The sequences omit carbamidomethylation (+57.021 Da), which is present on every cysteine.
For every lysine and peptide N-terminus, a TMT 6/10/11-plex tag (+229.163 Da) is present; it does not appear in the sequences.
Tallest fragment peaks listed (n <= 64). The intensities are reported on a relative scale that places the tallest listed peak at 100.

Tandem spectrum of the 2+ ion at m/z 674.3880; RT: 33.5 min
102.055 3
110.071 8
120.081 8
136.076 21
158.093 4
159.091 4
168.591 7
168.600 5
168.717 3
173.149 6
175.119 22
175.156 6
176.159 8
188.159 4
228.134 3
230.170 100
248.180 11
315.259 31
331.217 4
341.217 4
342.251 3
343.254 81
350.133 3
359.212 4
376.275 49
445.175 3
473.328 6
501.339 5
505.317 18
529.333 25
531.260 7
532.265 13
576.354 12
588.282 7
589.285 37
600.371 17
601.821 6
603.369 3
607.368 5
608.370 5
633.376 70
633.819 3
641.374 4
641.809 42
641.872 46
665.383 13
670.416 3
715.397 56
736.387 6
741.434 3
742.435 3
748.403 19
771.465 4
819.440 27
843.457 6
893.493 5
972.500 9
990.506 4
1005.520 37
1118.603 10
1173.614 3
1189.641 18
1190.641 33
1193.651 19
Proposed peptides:
* LWADGAEK (prob. 0.99)
PTMs: only the fixed ones | Elemental formula: C56[13C]8H100N12[15N]2O17 | Monoisotopic mass: 1346.7600 Da | Precursor mass error: +1.1 ppm | Matched intensity: 57% | Bond coverage: 7 of 7 | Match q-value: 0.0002 | Observed mass: 1346.761 Da | Stretches of unproven order: none
What each peak is:
102.055 3 E immonium
110.071 8 ?
120.081 8 ?
136.076 21 ?
158.093 4 ?
159.091 4 W immonium
168.591 7 ?
168.600 5 ?
168.717 3 ?
173.149 6 ?
175.119 22 ?
175.156 6 ?
176.159 8 ?
188.159 4 ?
228.134 3 ?
230.170 100 intact tag
248.180 11 ?
315.259 31 a1
331.217 4 ?
341.217 4 ?
342.251 3 ?
343.254 81 b1
350.133 3 ?
359.212 4 ?
376.275 49 y1
445.175 3 ?
473.328 6 ?
501.339 5 a2
505.317 18 y2
529.333 25 b2
531.260 7 ?
532.265 13 ?
576.354 12 y3
588.282 7 ?
589.285 37 ?
600.371 17 b3
601.821 6 ?
603.369 3 ?
607.368 5 ?
608.370 5 ?
633.376 70 y4
633.819 3 ?
641.374 4 ?
641.809 42 ?
641.872 46 ?
665.383 13 p-H2O++
670.416 3 ?
715.397 56 b4
736.387 6 ?
741.434 3 ?
742.435 3 ?
748.403 19 y5
771.465 4 ?
819.440 27 y6
843.457 6 b6
893.493 5 ?
972.500 9 b7
990.506 4 ?
1005.520 37 y7
1118.603 10 ?
1173.614 3 ?
1189.641 18 ?
1190.641 33 ?
1193.651 19 ?

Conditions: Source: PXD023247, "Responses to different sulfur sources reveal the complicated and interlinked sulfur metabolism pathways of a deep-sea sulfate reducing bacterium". The sample analysed here came from Oceanidesulfovibrio marinus. The protein sample was treated with trypsin for digestion. MS instrument: Q Exactive Plus | fragmentation: HCD.